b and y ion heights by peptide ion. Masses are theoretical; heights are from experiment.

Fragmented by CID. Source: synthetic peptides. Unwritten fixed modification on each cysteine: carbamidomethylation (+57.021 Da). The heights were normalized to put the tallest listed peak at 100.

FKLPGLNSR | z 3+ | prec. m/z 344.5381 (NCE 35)
175.12;3 y1,
188.60;10 y3++,
195.13;1 b3++,
243.66;2 b4++,
245.14;11 y4++,
262.15;18 y2,
272.17;7 b5++,
273.65;1 y5++,
276.17;9 b2,
322.18;16 y6++,
328.71;51 b6++,
376.19;100 y3,
378.72;22 y7++,
385.73;11 b7++,
389.25;5 b3,
429.25;1 b8++,
442.77;18 y8++,
486.31;1 b4,
489.28;6 y4,
543.33;37 b5,
546.30;5 y5,
643.35;1 y6,
656.41;7 b6,
756.44;1 y7

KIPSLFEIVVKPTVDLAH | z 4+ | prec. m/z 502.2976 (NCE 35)
156.08;4 y1,
170.12;1 b3++,
227.11;2 y2,
228.12;3 y4++,
242.19;5 b2,
270.18;2 b5++,
294.17;1 y8+++,
327.19;2 y9+++,
328.17;1 y6++,
339.24;2 b3,
340.20;3 y3,
343.72;10 b6++,
360.21;13 y10+++,
376.70;7 y7++,
397.91;31 y11+++,
408.24;28 b7++,
418.93;2 b11+++,
426.27;3 b4,
440.75;24 y8++,
440.92;24 y12+++,
451.28;12 b12+++,
455.22;17 y4,
464.78;51 b8++,
484.97;14 b13+++,
490.28;100 y9++,
514.31;18 b9++,
539.82;95 y10++,
554.29;2 y5,
556.33;3 b15+++,
556.65;3 y15+++,
563.85;5 b10++,
589.00;13 y16+++,
594.03;1 b16+++,
596.36;72 y11++,
617.70;3 b17+++,
626.70;4 y17+++,
627.89;6 b11++,
655.34;1 y6,
660.88;45 y12++,
686.42;16 b6,
726.94;10 b13++,
734.41;2 y13++,
752.39;6 y7,
776.48;4 b14++,
815.47;22 b7,
834.47;1 y15++,
880.49;1 y8,
890.53;1 b16++,
928.55;5 b8,
979.56;1 y9,
1027.62;1 b9,
1126.69;1 b10,
1254.78;1 b11

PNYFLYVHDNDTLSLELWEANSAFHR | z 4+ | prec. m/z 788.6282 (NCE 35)
230.13;1 y3++,
244.46;7 y6+++,
265.65;2 y4++,
268.14;4 y7+++,
309.16;4 y5++,
311.15;8 y8+++,
312.18;13 y2,
366.18;7 y6++,
373.18;4 y9+++,
375.17;22 b3,
401.70;11 y7++,
410.87;6 y10+++,
459.25;15 y3,
466.22;14 y8++,
491.58;4 y12+++,
517.76;13 b8++,
520.59;2 y13+++,
522.23;11 b4,
530.28;21 y4,
558.29;8 y14+++,
559.26;20 y9++,
575.27;23 b9++,
615.80;15 y10++,
617.32;33 y5,
630.31;31 y16+++,
632.29;29 b10++,
635.32;22 b5,
668.33;10 y17+++,
680.33;21 y11++,
689.81;29 b11++,
706.67;13 y18+++,
731.36;73 y6,
736.87;19 y12++,
752.35;90 y19+++,
780.38;47 y13++,
796.87;15 b13++,
798.38;14 b6,
802.40;74 y7,
836.93;8 y14++,
839.73;94 y21+++,
877.43;100 y22+++,
887.45;44 y15++,
896.93;6 b15++,
897.45;18 b7,
931.44;61 y8,
944.96;23 y16++,
961.45;65 b16++,
1001.98;26 y17++,
1017.99;44 b17++,
1034.51;16 b8,
1059.50;76 y18++,
1111.03;6 b18++,
1117.52;41 y9,
1128.03;36 y19++,
1149.54;6 b9,
1177.56;24 y20++,
1230.60;8 y10,
1259.09;19 y21++,
1311.61;2 b22++,
1347.13;8 b23++,
1378.61;4 b11,
1420.66;3 b24++,
1472.73;2 y12,
1479.65;1 b12,
1489.19;2 b25++,
1559.76;1 y13,
1592.74;1 b13,
1792.85;1 b15

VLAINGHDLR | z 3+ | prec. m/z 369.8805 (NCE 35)
175.12;1 y1,
213.16;18 b2,
270.65;1 y4++,
284.20;2 b3,
288.20;5 y2,
299.16;1 y5++,
353.21;1 b7++,
356.18;2 y6++,
397.28;1 b4,
403.23;1 y3,
410.72;1 b8++,
412.72;4 y7++,
448.24;100 y8++,
467.26;1 b9++,
504.78;23 y9++,
511.32;1 b5,
540.29;1 y4,
568.35;1 b6,
597.31;1 y5,
711.35;1 y6